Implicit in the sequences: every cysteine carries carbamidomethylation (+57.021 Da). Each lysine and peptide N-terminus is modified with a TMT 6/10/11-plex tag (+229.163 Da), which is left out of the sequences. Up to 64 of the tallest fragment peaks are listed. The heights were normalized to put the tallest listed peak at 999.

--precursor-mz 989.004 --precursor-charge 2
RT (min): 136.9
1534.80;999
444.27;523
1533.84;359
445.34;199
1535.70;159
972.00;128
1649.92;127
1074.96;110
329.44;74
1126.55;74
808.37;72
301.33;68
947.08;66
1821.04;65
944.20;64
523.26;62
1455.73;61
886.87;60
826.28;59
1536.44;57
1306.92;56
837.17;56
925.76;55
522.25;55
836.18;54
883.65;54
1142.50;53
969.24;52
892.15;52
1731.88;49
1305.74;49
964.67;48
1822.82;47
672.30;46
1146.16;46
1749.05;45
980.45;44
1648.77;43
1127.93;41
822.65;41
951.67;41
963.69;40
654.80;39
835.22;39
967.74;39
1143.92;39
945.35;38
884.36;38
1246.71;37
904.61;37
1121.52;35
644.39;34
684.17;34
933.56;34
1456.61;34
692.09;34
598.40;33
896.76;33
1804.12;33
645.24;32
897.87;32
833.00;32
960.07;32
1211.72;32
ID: VDPMYQYSLEAYLR - near certain, 99%
Mods: only the fixed ones; Matched intensity: 32%; Protein match: Dynein-1-beta heavy chain (PAPYR_7517, A0ABQ8UCW4); Protein's organism: Paratrimastix pyriformis; Observed mass: 1975.993 Da
Ion assignments: 301.33 a1, 444.27 b2, 445.34 b2 13C, 522.25 y4, 523.26 b3-H2O, 644.39 a4, 672.30 b4, 1126.55 b7, 1142.50 y9, 1305.74 y10, 1455.73 b10, 1456.61 b10 13C, 1533.84 y12, 1648.77 y13

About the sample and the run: This one is from Paratrimastix pyriformis. Recorded for this sample: material: cells; tmt channels: differential centrifugation subcellular fractions (LOPIT). Proteins were cut into peptides with trypsin. Peptides were fragmented with CID and the spectra were recorded on Orbitrap Fusion. Fragment m/z values are accurate only to about 0.5.